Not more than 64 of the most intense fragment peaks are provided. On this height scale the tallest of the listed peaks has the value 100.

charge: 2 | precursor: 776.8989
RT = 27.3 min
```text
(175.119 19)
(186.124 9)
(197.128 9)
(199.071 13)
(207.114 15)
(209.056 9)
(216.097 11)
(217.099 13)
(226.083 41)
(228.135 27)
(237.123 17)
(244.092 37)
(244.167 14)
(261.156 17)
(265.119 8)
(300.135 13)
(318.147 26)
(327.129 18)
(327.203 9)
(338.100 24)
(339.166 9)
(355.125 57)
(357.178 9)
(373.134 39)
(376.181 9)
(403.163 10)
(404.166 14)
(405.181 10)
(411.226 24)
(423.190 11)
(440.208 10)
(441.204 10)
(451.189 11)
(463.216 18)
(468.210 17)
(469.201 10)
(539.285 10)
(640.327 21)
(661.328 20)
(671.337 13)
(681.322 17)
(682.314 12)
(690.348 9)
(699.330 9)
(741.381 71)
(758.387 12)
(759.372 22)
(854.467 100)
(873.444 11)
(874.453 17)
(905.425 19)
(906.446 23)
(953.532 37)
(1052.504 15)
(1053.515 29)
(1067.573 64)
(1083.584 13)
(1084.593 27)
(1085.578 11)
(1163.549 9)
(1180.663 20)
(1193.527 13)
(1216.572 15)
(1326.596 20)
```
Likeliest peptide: ENELNVITTQTYK (0.99)
Mods: none
Monoisotopic mass: 1551.7781 Da
Precursor error: +3.3 ppm
Backbone bonds with an ion: 9 of 12
Peak identities:
| m/z | ion |
|---|---|
| 411.23 | y3 |
| 539.29 | y4 |
| 640.33 | y5 |
| 741.38 | y6 |
| 854.47 | y7 |
| 953.53 | y8 |
| 1067.57 | y9 |
| 1180.66 | y10 |
| 244.09 | b2 |
| 373.13 | b3 |
| 699.33 | b6 |
| 226.08 | b2-18 |
| 355.13 | b3-18 |
| 468.21 | b4-18 |
| 469.20 | b4-17 |
| 681.32 | b6-18 |
| 682.31 | b6-17 |
| 216.10 | a2 |
| 671.34 | a6 |
| 228.14 | internal-LN |
| 237.12 | internal-TY-28 |
| 265.12 | internal-TY |
| 327.20 | internal-LNV |
| 339.17 | internal-NEL-18 |
| 357.18 | internal-NEL |

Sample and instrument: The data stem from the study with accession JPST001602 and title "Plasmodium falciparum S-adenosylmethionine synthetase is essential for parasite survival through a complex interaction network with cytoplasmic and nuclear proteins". The sample: organism: Plasmodium falciparum; strain: NF54; extract: streptavidin pull-down of biotinylated proteins; method: nanoLC-MS/MS Orbitrap Exploris 480 DDA positive mode. The proteins underwent trypsin digestion. Fragmentation was done with HCD.